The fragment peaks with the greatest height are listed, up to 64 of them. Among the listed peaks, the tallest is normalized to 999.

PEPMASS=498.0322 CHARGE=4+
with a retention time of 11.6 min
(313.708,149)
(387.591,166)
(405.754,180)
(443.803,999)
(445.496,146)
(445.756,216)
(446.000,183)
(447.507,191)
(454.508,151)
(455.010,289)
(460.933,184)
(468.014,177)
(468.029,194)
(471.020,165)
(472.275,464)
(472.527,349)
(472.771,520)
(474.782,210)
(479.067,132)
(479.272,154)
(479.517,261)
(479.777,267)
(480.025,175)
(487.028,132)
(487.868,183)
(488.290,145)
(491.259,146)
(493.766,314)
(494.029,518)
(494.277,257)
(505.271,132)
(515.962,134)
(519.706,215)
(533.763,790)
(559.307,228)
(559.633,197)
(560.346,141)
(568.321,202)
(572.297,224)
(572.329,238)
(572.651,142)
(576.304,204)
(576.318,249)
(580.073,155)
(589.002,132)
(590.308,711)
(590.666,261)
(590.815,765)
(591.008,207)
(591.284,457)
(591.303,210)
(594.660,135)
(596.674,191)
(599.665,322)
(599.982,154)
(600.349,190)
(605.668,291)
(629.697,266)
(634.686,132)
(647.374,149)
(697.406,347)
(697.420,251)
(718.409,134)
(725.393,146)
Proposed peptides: {"ARNSFRYNGLIHRKTVG": "highly likely, 90%"}
Mass error: +9.1 ppm
Protein match: Large ribosomal subunit protein eL28 (Rpl28, P41105)
Position in protein: 34-50
Taxon: Mus musculus
Annotation: 560.35 (y(5)); 697.41 (y(6)); 405.75 (y(7)^2); 533.76 (b(9)^2); 590.31 (b(10)^2); 605.67 (b(15)^3); 493.77 (precursor-NH3^4); 590.82 (b(10)^2 M+1)

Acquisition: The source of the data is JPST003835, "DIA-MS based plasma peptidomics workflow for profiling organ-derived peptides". The sample is from Mus musculus. The peptides were not produced by a protease digestion step. For these measurements the instrument was timsTOF HT.